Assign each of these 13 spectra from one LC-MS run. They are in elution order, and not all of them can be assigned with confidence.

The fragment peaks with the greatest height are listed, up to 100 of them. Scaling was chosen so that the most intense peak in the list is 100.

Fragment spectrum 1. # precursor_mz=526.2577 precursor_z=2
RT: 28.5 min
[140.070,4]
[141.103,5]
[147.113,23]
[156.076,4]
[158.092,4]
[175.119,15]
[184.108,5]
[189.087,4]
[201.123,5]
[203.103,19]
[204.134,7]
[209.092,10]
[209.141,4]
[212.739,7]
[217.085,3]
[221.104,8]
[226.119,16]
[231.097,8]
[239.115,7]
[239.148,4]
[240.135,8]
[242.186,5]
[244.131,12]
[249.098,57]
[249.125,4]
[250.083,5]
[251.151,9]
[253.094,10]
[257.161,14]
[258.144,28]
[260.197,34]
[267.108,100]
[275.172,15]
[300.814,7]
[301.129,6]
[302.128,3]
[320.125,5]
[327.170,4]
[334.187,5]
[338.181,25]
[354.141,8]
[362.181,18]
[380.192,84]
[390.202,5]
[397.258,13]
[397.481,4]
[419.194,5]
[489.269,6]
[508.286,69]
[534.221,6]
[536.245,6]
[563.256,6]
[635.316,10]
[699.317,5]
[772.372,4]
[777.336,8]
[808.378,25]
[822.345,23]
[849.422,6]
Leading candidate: DKTW[+31.9898]VDQK, probability 0.90
Modified residues: dioxidation on W4
Chemical formula: C45H70N12O17
Mass error: +2.5 ppm
Protein: 3-alpha-hydroxysteroid dehydrogenase (Akr1c9, P23457)
Residues: 224-231
Peaks accounted for:
147.11 y1+
275.17 y2+
390.20 y3+
489.27 y4+
808.38 y6+
244.13 b2+
563.26 b4+
777.34 b6+
257.16 y2-H2O+
258.14 y2-NH3+
226.12 b2-H2O+
327.17 b3-H2O+

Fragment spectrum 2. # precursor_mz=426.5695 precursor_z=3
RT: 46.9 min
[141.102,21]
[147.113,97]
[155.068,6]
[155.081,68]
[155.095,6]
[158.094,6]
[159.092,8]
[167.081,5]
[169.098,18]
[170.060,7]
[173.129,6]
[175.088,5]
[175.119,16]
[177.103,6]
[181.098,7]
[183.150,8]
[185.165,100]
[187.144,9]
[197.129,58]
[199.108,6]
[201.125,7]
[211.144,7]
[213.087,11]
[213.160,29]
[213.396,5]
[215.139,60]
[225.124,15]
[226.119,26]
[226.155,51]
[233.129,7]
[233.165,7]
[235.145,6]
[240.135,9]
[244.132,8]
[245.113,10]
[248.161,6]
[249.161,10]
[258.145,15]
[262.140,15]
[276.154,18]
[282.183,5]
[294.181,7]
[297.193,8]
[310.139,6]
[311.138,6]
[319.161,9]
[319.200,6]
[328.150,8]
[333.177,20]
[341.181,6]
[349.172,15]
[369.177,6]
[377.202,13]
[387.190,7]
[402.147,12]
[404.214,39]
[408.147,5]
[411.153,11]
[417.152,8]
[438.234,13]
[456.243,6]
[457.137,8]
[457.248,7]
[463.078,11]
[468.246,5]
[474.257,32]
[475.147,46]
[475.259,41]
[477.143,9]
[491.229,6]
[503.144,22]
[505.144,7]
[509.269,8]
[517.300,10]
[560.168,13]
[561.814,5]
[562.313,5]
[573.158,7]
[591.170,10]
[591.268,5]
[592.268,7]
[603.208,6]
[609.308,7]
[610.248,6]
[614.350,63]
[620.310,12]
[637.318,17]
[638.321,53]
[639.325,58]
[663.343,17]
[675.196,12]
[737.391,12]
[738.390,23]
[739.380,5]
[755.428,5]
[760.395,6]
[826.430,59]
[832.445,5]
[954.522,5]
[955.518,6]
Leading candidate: GPAPKPDPLAGEK selected as M+1, probability 0.99
Modified residues: none
Chemical formula: C57H93N15O18
Protein: CD2-associated protein (Cd2ap, F1LRS8)
Residues: 347-359
Peaks accounted for:
147.11 y1+
276.15 y2+
333.18 y3+
404.21 y4+
517.30 y5+
614.35 y6+
826.43 y8+
954.52 y9+
561.81 y11++
155.08 b2+
226.12 b3+
663.34 b7+
760.40 b8+
258.15 y2-H2O+
387.19 y4-NH3+
282.18 internal-PLA
297.19 internal-APK
310.14 internal-PDP
341.18 internal-KPD
438.23 internal-PKPD
468.25 internal-PLAGE
562.31 y11++ 13C
955.52 y9+ 13C

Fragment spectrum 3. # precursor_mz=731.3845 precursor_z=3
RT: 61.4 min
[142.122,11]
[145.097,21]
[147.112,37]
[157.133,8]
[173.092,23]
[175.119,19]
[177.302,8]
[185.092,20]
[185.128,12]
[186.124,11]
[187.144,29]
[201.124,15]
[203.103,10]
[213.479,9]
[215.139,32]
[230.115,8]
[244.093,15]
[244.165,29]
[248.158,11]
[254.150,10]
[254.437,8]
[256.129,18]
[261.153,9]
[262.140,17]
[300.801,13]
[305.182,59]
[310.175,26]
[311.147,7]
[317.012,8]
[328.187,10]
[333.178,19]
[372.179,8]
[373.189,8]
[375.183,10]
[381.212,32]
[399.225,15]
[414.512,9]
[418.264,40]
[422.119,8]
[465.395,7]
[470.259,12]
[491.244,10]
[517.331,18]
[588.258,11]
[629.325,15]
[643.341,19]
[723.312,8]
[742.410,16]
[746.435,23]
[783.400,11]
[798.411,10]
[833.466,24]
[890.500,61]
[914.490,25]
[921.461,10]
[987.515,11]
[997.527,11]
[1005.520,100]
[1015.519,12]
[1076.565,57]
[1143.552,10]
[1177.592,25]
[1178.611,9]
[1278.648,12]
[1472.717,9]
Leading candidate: ITGKN[+0.9840]QVTATTADGSTQVIGTK, probability 0.60; alternatively ITGKNQ[+0.9840]VTATTADGSTQVIGTK, probability 0.25
Same sequence; the site is what is uncertain.
Protein: Dihydrolipoyl dehydrogenase, mitochondrial (Dld, Q6P6R2)
Residues: 156-177
Peaks accounted for for the first candidate:
147.11 y1+
248.16 y2+
305.18 y3+
418.26 y4+
517.33 y5+
746.44 y7+
833.47 y8+
890.50 y9+
1005.52 y10+
1076.57 y11+
1177.59 y12+
1278.65 y13+
215.14 b2+
643.34 b6+
742.41 b7+
914.49 b9+
201.12 y4-NH3++
987.52 y10-H2O+
254.15 b3-H2O+
997.53 b10-H2O+
187.14 a2+
244.17 a3+
145.10 internal-TA-CO
173.09 internal-TA
185.09 internal-TT-H2O
186.12 internal-GK
203.10 internal-TT
244.09 internal-N[+0.9840]Q
375.18 internal-TATT

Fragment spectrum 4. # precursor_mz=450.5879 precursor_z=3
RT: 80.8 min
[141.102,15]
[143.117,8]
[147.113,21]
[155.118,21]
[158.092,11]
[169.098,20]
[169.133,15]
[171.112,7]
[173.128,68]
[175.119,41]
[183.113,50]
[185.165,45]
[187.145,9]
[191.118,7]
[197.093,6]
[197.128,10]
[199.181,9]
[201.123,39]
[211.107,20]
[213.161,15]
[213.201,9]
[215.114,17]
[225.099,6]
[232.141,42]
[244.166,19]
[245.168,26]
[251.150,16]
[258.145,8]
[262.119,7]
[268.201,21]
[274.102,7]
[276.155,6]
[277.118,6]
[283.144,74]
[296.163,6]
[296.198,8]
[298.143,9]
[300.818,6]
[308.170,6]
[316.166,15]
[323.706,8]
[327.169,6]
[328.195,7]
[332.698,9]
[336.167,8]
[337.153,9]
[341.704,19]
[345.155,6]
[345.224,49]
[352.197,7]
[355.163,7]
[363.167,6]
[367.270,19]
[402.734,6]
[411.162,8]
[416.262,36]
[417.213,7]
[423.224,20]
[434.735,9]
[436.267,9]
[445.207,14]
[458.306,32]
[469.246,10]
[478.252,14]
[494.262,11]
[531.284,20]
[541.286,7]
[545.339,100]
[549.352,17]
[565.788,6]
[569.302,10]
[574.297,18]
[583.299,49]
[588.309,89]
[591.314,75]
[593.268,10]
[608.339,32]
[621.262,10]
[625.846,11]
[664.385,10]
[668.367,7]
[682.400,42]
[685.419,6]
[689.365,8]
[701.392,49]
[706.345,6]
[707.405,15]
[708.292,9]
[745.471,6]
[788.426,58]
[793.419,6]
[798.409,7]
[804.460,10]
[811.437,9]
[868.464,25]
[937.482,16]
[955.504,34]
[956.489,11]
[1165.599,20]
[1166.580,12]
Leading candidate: VIS[-18.0106]LSGEHSIIGR, probability 0.65; alternatively VISLS[-18.0106]GEHSIIGR, probability 0.25
Same sequence; the site is what is uncertain.
Peaks accounted for for the first candidate:
175.12 y1+
232.14 y2+
345.22 y3+
458.31 y4+
545.34 y5+
682.40 y6+
341.70 y6++
811.44 y7+
868.46 y8+
434.74 y8++
955.50 y9+
478.25 y9++
569.30 y11++
625.85 y12++
213.16 b2+
668.37 b7+
158.09 y1-NH3+
215.11 y2-NH3+
328.20 y3-NH3+
664.39 y6-H2O+
332.70 y6-H2O++
937.48 y9-H2O+
469.25 y9-H2O++
494.26 b10-H2O++
185.17 a2+
258.15 internal-LSG
274.10 internal-SGE
296.20 internal-IS[-18.0106]L
411.16 internal-SGEH

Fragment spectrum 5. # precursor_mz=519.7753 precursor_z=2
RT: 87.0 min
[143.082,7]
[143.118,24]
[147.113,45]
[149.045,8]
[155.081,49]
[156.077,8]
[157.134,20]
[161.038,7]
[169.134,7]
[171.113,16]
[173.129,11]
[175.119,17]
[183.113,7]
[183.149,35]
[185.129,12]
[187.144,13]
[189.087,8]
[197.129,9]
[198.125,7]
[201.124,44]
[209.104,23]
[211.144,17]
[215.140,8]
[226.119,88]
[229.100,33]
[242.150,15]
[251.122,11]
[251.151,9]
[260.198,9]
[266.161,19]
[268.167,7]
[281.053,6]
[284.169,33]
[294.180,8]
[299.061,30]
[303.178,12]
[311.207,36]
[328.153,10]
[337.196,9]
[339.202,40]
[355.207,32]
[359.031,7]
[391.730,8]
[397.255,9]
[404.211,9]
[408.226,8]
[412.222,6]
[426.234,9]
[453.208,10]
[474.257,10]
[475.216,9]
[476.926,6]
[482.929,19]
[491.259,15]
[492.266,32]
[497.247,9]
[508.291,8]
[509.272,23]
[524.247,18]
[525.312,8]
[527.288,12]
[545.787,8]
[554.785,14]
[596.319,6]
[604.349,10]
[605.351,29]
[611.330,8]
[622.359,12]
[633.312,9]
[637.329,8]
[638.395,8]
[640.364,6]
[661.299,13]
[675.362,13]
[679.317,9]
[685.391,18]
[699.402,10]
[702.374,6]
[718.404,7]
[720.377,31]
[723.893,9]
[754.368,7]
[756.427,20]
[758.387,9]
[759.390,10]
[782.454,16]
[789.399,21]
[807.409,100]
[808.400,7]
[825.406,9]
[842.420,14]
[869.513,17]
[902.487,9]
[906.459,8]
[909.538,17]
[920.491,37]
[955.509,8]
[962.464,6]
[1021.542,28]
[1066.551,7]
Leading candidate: C[+39.9949]IGSIQHLK, probability 0.35
Peaks accounted for:
147.11 y1+
260.20 y2+
397.26 y3+
525.31 y4+
638.40 y5+
782.45 y7+
391.73 y7++
508.29 y4-NH3+
229.10 a2+

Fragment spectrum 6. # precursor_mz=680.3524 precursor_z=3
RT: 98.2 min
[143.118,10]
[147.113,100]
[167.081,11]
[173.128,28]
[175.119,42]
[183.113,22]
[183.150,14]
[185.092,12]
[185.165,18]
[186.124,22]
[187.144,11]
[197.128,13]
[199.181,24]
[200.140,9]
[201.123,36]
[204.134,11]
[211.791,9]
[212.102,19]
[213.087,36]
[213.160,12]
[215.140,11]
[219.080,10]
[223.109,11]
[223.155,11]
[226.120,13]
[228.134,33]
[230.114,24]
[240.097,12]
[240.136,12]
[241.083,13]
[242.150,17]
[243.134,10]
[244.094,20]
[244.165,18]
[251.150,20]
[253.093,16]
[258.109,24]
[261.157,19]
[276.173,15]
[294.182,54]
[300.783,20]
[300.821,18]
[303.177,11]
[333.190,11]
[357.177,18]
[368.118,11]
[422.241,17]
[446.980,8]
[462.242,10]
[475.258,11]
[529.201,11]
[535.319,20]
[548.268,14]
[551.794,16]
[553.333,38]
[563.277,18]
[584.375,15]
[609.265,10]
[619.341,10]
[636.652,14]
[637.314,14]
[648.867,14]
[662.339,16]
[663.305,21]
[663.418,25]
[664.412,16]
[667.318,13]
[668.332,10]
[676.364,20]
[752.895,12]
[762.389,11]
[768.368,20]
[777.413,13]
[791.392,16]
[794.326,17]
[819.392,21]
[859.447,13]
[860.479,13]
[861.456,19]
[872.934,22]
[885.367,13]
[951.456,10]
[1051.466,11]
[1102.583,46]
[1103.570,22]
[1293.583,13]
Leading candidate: LQDHDFEPLRPGEPIFK selected as M+1, probability 0.99
Modified residues: none
Chemical formula: C94H140N24O27
Protein: N-acyl-aromatic-L-amino acid amidohydrolase (carboxylate-forming) (Acy3, Q5M876)
Residues: 247-263
Peaks accounted for:
147.11 y1+
294.18 y2+
204.13 y3++
242.15 b2+
357.18 b3+
609.27 b5+
885.37 b7+
872.93 b15++

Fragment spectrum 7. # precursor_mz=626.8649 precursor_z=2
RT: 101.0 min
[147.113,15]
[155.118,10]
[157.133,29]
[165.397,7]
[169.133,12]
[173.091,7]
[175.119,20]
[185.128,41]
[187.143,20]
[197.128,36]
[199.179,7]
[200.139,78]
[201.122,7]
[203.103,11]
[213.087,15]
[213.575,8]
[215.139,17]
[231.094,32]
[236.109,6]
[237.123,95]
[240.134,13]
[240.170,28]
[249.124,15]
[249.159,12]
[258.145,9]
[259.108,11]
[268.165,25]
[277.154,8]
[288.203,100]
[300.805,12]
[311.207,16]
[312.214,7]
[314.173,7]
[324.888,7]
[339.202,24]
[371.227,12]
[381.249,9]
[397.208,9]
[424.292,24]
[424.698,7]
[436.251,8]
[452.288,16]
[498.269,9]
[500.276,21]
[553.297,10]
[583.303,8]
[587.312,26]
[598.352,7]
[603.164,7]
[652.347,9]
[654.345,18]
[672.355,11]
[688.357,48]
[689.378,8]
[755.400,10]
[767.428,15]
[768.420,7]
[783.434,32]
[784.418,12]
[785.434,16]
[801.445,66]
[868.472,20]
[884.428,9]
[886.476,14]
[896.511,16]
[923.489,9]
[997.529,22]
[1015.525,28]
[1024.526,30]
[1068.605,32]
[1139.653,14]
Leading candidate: IAAT[-18.0106]ILTSPDLR, probability 0.45
Peaks accounted for:
175.12 y1+
288.20 y2+
500.28 y4+
587.31 y5+
688.36 y6+
801.45 y7+
1068.61 y10+
1139.65 y11+
185.13 b2+
339.20 b4+
452.29 b5+
783.43 y7-H2O+
784.42 y7-NH3+
896.51 y8-H2O+
157.13 a2+
311.21 a4+
424.29 a5+
268.17 internal-AT[-18.0106]I
381.25 internal-AT[-18.0106]IL

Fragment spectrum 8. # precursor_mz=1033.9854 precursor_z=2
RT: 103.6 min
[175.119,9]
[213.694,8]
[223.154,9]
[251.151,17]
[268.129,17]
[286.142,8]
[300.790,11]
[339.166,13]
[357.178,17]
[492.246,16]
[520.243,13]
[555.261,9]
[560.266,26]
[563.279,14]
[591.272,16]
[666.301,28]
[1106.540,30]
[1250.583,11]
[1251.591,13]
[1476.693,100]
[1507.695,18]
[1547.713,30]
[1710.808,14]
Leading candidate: PSTAYAPEGSPVLMPAYC[+57.0215]R, probability 0.90
Modified residues: carbamidomethylation on C18
Chemical formula: C91H139N23O28S2
Mass error: -1.9 ppm
Protein: Oxaloacetate tautomerase FAHD1, mitochondrial (Fahd1, Q6AYQ8)
Residues: 45-63
Peaks accounted for:
175.12 y1+
666.30 y5+
1106.54 y9+
1250.58 y11+
1476.69 y13+
1547.71 y14+
1710.81 y15+
286.14 b3+
357.18 b4+
520.24 b5+
591.27 b6+
268.13 b3-H2O+
339.17 b4-H2O+
492.25 a5+
563.28 a6+
1251.59 y11+ 13C

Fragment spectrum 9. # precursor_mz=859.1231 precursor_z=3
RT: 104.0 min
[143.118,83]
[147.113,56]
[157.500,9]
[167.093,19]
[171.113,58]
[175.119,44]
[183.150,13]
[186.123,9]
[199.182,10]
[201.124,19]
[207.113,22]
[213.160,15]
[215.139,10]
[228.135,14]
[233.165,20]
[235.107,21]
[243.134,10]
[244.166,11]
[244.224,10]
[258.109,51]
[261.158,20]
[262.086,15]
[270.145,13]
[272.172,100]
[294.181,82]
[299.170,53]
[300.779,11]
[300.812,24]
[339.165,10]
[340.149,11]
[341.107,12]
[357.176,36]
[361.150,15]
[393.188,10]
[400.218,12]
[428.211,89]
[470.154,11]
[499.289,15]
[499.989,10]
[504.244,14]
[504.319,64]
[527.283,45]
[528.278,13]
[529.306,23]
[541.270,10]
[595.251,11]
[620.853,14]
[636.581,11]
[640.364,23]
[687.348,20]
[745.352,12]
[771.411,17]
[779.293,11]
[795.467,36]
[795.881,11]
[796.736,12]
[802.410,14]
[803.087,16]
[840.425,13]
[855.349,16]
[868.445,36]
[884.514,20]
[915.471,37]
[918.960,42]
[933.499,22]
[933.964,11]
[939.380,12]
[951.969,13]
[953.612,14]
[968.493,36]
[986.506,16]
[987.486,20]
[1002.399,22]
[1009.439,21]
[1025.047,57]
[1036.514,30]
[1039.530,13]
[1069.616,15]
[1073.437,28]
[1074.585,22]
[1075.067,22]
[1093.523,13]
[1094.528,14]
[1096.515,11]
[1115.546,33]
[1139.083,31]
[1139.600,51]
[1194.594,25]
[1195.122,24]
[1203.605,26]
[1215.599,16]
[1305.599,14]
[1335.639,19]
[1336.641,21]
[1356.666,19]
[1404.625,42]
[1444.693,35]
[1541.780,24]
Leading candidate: AVQEVLVTH[+57.0215]GEDTADRPPVPIFK, probability 0.75
Peaks accounted for:
147.11 y1+
294.18 y2+
504.32 y4+
620.85 y11++
1541.78 y14+
771.41 y14++
868.45 y15++
918.96 y16++
968.49 y17++
1025.05 y18++
1074.59 y19++
1139.08 y20++
171.11 b2+
299.17 b3+
428.21 b4+
527.28 b5+
640.36 b6+
1335.64 b12+
1036.51 b19++
1194.59 y21-NH3++
1203.61 b11-NH3+
143.12 a2+
400.22 a4+
499.29 a5+
339.17 internal-VQE-H2O
357.18 internal-VQE
1336.64 b12+ 13C

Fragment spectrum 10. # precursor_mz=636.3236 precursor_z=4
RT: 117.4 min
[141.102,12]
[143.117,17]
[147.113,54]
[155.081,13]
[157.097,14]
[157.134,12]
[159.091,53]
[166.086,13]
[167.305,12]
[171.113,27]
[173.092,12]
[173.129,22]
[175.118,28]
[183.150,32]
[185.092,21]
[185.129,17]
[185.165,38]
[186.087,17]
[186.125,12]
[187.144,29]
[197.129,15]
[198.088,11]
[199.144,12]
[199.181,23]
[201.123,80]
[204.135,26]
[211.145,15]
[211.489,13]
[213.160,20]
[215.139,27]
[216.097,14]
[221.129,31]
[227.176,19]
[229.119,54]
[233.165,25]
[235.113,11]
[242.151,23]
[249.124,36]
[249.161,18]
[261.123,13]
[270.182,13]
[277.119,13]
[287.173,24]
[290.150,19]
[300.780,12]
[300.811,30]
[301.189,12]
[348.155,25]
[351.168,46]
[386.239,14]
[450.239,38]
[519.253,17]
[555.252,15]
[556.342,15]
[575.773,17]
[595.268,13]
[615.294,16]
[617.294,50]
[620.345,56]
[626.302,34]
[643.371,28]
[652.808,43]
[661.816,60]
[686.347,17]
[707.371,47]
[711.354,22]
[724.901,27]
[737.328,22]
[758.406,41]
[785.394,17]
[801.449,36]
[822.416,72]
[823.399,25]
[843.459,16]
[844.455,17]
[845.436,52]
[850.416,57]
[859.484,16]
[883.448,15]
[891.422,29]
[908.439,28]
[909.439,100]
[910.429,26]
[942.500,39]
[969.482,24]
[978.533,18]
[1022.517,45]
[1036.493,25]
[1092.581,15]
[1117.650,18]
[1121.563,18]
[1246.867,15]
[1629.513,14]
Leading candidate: DRDHGGVLWNTAVVISN[+0.9840]SGLVM[+15.9949]GK, probability 0.99
Modified residues: deamidation on N17 and oxidation on M22
Chemical formula: C109H176N32O36S
Mass error: +0.3 ppm
Protein: Beta-ureidopropionase (Upb1, Q03248)
Residues: 170-193
Peaks accounted for:
147.11 y1+
204.14 y2+
351.17 y3+
450.24 y4+
620.35 y6+
707.37 y7+
822.42 y8+
909.44 y9+
1022.52 y10+
737.33 b7+
850.42 b8+
1036.49 b9+
575.77 b10++
626.30 b11++
661.82 b12++
711.35 b13++
186.13 y2-H2O+
287.17 y3-CH4SO+
386.24 y4-CH4SO+
556.34 y6-CH4SO+
758.41 y8-CH4SO+
845.44 y9-CH4SO+
891.42 y9-H2O+
617.29 b11-H2O++
652.81 b12-H2O++
270.18 internal-GVL
159.09 imm(W)

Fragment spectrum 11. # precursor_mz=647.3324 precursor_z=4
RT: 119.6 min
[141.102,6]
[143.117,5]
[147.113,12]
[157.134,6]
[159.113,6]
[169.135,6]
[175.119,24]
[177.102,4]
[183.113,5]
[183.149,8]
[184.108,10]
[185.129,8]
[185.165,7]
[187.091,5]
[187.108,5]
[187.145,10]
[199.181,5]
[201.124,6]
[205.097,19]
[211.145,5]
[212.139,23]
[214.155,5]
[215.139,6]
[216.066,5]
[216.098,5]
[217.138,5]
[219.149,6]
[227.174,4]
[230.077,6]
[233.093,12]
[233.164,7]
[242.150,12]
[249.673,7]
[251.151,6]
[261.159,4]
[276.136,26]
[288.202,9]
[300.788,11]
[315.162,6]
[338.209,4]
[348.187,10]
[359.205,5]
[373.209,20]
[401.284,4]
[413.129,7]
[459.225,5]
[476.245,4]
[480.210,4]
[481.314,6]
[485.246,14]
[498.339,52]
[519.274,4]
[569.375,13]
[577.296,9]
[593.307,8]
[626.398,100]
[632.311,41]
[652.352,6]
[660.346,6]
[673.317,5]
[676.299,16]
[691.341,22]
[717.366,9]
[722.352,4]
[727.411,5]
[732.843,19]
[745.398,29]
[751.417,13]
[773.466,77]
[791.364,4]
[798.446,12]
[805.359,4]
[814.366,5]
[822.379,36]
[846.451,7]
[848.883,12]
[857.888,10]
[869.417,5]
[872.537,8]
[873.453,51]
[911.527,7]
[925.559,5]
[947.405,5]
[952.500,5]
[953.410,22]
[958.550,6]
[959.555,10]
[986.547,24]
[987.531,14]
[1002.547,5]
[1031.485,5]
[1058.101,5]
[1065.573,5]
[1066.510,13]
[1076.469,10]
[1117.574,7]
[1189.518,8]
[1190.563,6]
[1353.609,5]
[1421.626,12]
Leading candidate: M[+15.9949]KPSTVVGDHGD[-18.0106]EIYSVFGAPILR, probability 0.35; alternatively M[+15.9949]KPSTVVGD[-18.0106]HGDEIYSVFGAPILR, probability 0.35; alternatively M[+15.9949]KPSTVVGDHGDE[-18.0106]IYSVFGAPILR, probability 0.10
Same sequence; the site is what is uncertain.
Peaks accounted for for the first candidate:
175.12 y1+
288.20 y2+
401.28 y3+
498.34 y4+
249.67 y4++
569.38 y5+
626.40 y6+
773.47 y7+
872.54 y8+
959.56 y9+
276.14 b2+
660.35 b6+
676.30 b13++
732.84 b14++
814.37 b15++
857.89 b16++
673.32 b19+++
481.31 y4-NH3+
212.14 b2-CH4SO+
805.36 b15-H2O++
848.88 b16-H2O++

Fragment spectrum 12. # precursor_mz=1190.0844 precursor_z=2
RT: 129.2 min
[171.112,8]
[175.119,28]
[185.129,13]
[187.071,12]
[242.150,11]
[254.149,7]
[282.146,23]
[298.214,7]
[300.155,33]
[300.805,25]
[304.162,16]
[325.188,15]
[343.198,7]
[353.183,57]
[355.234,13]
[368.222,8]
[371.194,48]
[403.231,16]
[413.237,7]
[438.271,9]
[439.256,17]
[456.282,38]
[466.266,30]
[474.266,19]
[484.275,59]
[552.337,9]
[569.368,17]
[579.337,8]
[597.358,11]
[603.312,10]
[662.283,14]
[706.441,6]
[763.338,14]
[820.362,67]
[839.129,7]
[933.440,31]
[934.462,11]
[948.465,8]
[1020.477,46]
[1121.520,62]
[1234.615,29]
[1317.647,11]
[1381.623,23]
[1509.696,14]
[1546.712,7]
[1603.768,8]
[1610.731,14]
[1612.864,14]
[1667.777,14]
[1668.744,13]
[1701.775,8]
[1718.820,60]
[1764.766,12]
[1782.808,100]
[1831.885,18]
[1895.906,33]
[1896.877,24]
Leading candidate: EGLALIN[+0.9840]GTQM[+15.9949]ITSLGC[+57.0215]EAVER, probability 0.90
Modified residues: deamidation on N7, oxidation on M11 and carbamidomethylation on C17
Chemical formula: C98H167N27O37S2
Mass error: +3.6 ppm
Protein: Histidine ammonia-lyase (Hal, P21213)
Residues: 301-322
Peaks accounted for:
175.12 y1+
304.16 y2+
403.23 y3+
474.27 y4+
603.31 y5+
763.34 y6+
820.36 y7+
933.44 y8+
1020.48 y9+
1121.52 y10+
1234.62 y11+
1381.62 y12+
1509.70 y13+
1610.73 y14+
1667.78 y15+
1782.81 y16+
1895.91 y17+
187.07 b2+
300.16 b3+
371.19 b4+
484.28 b5+
597.36 b6+
1317.65 y12-CH4SO+
1603.77 y15-CH4SO+
1764.77 y16-H2O+
1831.89 y17-CH4SO+
282.15 b3-H2O+
353.18 b4-H2O+
466.27 b5-H2O+
343.20 a4+
456.28 a5+
569.37 a6+
171.11 internal-GL
185.13 internal-LA
242.15 internal-GLA
298.21 internal-LAL
355.23 internal-GLAL
413.24 internal-ALIN[+0.9840]

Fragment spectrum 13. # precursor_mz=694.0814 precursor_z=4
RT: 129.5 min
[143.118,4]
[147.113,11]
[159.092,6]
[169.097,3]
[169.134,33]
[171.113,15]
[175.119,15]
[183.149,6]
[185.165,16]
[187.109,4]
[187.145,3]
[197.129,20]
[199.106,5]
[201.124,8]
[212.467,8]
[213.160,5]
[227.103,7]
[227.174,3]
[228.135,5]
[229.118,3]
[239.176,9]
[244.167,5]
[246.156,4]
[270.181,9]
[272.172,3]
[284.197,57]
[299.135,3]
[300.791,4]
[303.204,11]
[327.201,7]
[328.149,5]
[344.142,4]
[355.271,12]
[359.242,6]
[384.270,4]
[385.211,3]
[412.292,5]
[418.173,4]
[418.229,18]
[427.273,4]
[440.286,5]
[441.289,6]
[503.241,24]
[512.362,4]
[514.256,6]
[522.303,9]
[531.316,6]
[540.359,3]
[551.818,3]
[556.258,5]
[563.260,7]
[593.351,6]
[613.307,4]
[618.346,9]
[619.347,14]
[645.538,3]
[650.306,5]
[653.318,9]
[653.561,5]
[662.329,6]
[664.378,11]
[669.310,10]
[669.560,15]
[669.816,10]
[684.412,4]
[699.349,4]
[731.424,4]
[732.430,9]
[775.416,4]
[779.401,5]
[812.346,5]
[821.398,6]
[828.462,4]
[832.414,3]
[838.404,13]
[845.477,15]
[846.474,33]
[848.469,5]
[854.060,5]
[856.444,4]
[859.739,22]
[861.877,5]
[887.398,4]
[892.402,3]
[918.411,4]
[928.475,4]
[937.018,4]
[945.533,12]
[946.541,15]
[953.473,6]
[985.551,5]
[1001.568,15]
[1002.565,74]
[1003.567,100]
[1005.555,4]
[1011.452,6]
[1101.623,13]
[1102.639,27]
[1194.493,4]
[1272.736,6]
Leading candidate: none found

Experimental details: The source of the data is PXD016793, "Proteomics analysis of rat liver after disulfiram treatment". In terms of species, the sample is from Rattus norvegicus. The digest was prepared with trypsin. Measured on Q Exactive (HCD).